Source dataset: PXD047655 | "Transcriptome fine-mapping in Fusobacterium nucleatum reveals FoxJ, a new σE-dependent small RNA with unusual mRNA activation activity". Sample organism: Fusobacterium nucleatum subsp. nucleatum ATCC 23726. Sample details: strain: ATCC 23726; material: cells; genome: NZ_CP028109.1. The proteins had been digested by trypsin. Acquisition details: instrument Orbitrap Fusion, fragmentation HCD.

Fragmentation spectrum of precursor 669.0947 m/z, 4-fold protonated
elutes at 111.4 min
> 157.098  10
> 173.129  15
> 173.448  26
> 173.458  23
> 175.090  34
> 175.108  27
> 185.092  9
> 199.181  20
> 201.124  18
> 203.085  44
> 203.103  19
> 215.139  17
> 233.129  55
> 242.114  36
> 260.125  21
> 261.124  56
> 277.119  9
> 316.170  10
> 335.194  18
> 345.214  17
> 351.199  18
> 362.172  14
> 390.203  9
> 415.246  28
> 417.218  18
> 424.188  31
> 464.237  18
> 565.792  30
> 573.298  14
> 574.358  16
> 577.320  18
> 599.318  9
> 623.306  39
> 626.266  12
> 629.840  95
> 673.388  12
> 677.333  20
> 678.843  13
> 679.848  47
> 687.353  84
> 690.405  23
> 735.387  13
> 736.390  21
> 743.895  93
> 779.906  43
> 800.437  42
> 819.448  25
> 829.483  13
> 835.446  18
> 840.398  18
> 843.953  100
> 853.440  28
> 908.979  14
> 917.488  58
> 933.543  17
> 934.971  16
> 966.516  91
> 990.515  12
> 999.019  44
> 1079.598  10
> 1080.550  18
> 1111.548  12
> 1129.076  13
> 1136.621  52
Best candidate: MAITPYYFSLIDLNSDRC[+57.0215]PIRK
Estimated probability: 0.99
PTMs: carbamidomethylation on C18
Theoretical neutral mass: 2672.3455 Da
Bond coverage: 14 of 21
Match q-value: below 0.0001
Annotated peaks:
> 157.098  10 <unknown>
> 173.129  15 <int(SL-CO)>
> 173.448  26 <unknown>
> 173.458  23 <unknown>
> 175.090  34 <a2>
> 175.108  27 <unknown>
> 185.092  9 <unknown>
> 199.181  20 <unknown>
> 201.124  18 <int(SL)>
> 203.085  44 <b2>
> 203.103  19 <unknown>
> 215.139  17 <int(IT)>
> 233.129  55 <int(PY-CO)>
> 242.114  36 <unknown>
> 260.125  21 <unknown>
> 261.124  56 <int(PY)>
> 277.119  9 <unknown>
> 316.170  10 <b3>
> 335.194  18 <unknown>
> 345.214  17 <unknown>
> 351.199  18 <unknown>
> 362.172  14 <int(TPY)>
> 390.203  9 <unknown>
> 415.246  28 <y6^2>
> 417.218  18 <b4>
> 424.188  31 <int(PYY)>
> 464.237  18 <unknown>
> 565.792  30 <unknown>
> 573.298  14 <y9^2>
> 574.358  16 <unknown>
> 577.320  18 <unknown>
> 599.318  9 <unknown>
> 623.306  39 <unknown>
> 626.266  12 <unknown>
> 629.840  95 <y10^2>
> 673.388  12 <y5>
> 677.333  20 <b6>
> 678.843  13 <y11-NH3^2>
> 679.848  47 <unknown>
> 687.353  84 <y11^2>
> 690.405  23 <unknown>
> 735.387  13 <y12-NH3^2>
> 736.390  21 <unknown>
> 743.895  93 <y12^2>
> 779.906  43 <unknown>
> 800.437  42 <y13^2>
> 819.448  25 <unknown>
> 829.483  13 <y6>
> 835.446  18 <y14-NH3^2>
> 840.398  18 <b7>
> 843.953  100 <y14^2>
> 853.440  28 <unknown>
> 908.979  14 <y15-NH3^2>
> 917.488  58 <y15^2>
> 933.543  17 <unknown>
> 934.971  16 <unknown>
> 966.516  91 <unknown>
> 990.515  12 <y16-NH3^2>
> 999.019  44 <y16^2>
> 1079.598  10 <unknown>
> 1080.550  18 <y17^2>
> 1111.548  12 <unknown>
> 1129.076  13 <y18^2>
> 1136.621  52 <unknown>
Another precursor seems to contribute: TTGIFELLETSK (2+), giving 203.103: b2, 260.125: b3, 335.194: y3, 464.237: y4, 577.320: y5, 690.405: y6, 819.448: y7, 966.516: y8, 1079.598: y9, 1136.621: y10